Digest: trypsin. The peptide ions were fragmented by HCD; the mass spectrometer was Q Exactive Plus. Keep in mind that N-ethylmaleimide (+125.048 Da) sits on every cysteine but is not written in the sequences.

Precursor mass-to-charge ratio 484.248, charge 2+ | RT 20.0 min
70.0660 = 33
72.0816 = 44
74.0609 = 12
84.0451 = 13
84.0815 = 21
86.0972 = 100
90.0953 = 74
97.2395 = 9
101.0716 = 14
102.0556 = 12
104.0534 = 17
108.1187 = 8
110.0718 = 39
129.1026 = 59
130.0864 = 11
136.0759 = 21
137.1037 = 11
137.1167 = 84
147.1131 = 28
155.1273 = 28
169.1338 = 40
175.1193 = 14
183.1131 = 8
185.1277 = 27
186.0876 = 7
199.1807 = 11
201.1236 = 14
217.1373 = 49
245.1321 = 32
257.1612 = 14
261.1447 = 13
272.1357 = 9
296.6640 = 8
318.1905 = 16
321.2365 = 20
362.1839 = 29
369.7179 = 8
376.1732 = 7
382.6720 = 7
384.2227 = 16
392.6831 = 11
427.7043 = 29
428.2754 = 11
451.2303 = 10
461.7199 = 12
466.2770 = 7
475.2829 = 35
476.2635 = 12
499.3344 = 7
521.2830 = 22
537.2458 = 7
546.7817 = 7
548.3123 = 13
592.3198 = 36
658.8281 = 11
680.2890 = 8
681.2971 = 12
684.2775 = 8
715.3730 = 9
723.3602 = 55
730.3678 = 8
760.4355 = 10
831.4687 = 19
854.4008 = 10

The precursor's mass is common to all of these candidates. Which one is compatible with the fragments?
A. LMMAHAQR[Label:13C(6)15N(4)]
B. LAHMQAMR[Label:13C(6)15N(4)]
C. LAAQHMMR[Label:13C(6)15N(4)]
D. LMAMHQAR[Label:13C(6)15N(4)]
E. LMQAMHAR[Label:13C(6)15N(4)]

A = LMMAHAQR[Label:13C(6)15N(4)]. Matched b and y fragment ions: 12 for A, 3 for B, 6 for C, 9 for D and 6 for E.

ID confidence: confident, 99%
Ion assignments:
  185.13 y1
  384.22 y3
  521.28 y4
  261.14 y4²⁺
  592.32 y5
  296.66 y5²⁺
  723.36 y6
  362.18 y6²⁺
  854.40 y7
  427.70 y7²⁺
  245.13 b2
  376.17 b3
  217.14 a2
  84.05 imm(Q-NH3)
  86.10 imm(L/I)
  101.07 imm(Q)
  104.05 imm(M)
  110.07 imm(H)